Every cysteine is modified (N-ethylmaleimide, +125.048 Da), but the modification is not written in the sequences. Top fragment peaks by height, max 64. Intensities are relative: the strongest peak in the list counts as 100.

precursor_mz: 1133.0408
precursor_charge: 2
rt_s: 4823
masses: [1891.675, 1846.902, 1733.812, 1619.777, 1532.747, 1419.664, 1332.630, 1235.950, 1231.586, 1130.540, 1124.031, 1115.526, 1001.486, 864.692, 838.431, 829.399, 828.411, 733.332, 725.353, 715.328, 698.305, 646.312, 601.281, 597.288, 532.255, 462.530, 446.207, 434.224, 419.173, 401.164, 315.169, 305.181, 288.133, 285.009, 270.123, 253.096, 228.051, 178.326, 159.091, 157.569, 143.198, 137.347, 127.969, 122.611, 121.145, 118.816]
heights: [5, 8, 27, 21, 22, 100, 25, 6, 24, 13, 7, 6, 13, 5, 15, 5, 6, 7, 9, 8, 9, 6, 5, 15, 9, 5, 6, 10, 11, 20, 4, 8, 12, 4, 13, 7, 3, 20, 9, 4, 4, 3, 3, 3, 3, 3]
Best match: WTMLNSISTTEYLQYEGTK, very strong
Formula: C101H153N23O34S
Calculated mass: 2264.0671 Da
Explained intensity: 80%
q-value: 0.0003
Measured neutral mass: 2264.067 Da
Peak assignments: y3 (305.18); y4 (434.22); y5 (597.29); y6 (725.35); y7 (838.43); y8 (1001.49); y9 (1130.54); y10 (1231.59); y11 (1332.63); y12 (1419.66); y13 (1532.75); y14 (1619.78); y15 (1733.81); y16 (1846.90); b2 (288.13); b3 (419.17); b4 (532.26); b6 (733.33); b2-H2O (270.12); b3-H2O (401.16); b6-H2O (715.33); b7-H2O (828.41); b7-NH3 (829.40); p-H2O++ (1124.03); MLNS internal (446.21); imm W (159.09)

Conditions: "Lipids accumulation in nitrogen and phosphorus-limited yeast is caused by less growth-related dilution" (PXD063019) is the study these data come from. Species in the dataset: Yarrowia lipolytica and Rhodotorula toruloides. Experimental condition: strain: IFO0880; material: cells; method: label-free data-dependent acquisition, Orbitrap Fusion Lumos. The digesting enzyme was trypsin. Fragmentation: HCD.